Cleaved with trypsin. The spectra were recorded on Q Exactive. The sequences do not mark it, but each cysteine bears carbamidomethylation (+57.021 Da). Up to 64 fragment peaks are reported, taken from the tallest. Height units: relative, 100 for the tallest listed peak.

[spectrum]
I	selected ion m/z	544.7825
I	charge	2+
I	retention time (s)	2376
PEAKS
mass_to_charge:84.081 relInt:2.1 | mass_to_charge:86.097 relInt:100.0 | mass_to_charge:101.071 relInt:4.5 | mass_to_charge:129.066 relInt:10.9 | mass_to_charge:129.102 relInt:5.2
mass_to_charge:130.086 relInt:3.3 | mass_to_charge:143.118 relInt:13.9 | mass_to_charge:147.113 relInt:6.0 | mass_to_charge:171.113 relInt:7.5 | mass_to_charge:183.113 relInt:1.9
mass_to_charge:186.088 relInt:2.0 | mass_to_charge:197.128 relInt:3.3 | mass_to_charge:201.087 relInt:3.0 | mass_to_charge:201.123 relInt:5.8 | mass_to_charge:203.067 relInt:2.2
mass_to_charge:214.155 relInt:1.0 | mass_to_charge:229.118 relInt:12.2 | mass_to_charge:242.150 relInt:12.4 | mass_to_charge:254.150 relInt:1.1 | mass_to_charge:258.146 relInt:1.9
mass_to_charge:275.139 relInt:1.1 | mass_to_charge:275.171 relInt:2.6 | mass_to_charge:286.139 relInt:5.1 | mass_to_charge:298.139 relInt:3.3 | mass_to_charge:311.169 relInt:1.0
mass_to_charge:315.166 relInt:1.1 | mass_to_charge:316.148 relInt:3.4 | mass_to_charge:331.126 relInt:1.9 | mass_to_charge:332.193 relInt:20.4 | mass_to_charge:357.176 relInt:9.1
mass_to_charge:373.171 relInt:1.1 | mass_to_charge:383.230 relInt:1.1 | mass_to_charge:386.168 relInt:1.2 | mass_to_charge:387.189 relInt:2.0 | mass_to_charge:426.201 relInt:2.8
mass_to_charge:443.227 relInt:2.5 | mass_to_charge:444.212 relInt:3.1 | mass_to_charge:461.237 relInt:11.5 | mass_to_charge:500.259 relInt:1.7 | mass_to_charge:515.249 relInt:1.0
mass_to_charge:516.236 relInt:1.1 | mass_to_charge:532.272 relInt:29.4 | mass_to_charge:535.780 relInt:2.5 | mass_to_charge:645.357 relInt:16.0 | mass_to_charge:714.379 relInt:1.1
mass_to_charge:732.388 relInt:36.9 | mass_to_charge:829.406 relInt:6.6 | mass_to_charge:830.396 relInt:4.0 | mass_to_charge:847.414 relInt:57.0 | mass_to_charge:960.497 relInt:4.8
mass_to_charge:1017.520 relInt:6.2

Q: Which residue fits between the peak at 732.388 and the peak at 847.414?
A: The spacing of 115.026 matches aspartate (D), whose residue mass is 115.027.

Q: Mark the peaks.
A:
imm(K-NH3)	84.081
imm(L/I)	86.097
a_2	101.071
b_2	129.066
y_1-H2O	129.102
y_1-NH3	130.086
int GL-CO	143.118
y_1	147.113
int GL	171.113
int SL-H2O	183.113
int GQ	186.088
int AE	201.087
int SL	201.123
int DS	203.067
a_3	214.155
int LD	229.118
b_3	242.150
y_2-NH3	258.146
y_2	275.171
int GLD	286.139
int LDS-H2O	298.139
y_3-NH3	315.166
int LDS	316.148
y_3	332.193
b_4	357.176
int GLDS	373.171
int AEGQ	386.168
int DSLA	387.189
b_5-H2O	426.201
y_4-H2O	443.227
b_5	444.212
y_4	461.237
y_10-H2O 2+	500.259
y_5-NH3	515.249
y_5	532.272
p-H2O 2+	535.780
y_6	645.357
y_7-H2O	714.379
y_7	732.388
y_8-H2O	829.406
y_8-NH3	830.396
y_8	847.414
y_9	960.497
y_10	1017.520

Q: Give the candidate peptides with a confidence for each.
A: AGLDSLAEGQK
Chance of being right: 99%

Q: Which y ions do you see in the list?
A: y1, y2, y3, y4, y5, y6, y7, y8, y9 and y10.

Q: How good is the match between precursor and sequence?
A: Computed m/z 544.7828, giving -0.5 ppm error.